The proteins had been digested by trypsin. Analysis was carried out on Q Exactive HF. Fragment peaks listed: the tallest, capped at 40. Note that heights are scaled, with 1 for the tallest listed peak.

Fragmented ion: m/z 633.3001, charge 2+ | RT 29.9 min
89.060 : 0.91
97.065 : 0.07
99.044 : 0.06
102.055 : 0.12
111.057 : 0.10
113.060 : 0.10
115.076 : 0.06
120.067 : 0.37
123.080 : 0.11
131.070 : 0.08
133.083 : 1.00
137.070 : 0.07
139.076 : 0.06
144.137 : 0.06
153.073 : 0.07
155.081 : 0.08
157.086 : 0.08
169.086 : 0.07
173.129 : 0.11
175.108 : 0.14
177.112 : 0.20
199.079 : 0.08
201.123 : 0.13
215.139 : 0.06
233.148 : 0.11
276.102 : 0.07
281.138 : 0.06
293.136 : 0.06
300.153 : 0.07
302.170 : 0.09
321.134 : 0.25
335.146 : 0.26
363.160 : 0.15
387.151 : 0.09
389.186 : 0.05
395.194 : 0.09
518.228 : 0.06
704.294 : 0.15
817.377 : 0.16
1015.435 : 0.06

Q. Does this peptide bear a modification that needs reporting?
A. Yes, the peptide is modified: oxidation on M5.

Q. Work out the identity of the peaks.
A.
102.06 → y1-H2O+
120.07 → y1+
215.14 → y2-H2O+
233.15 → y2+
300.15 → b3+
302.17 → y3-H2O+
389.19 → int. M(+15.99)QI
518.23 → int. LEM(+15.99)Q
704.29 → b6+
817.38 → b7+
1015.44 → b9-H2O+

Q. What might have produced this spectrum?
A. ADLEM(+15.99)QIESLT
Match confidence: 99%

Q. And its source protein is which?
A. Keratin, type I cytoskeletal 10 (KRT10, P13645, Homo sapiens), residues 267 to 277.

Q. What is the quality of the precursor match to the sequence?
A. The error is 0.0 ppm relative to the theoretical m/z of 633.3001.

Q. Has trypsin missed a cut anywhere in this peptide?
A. Count: 0.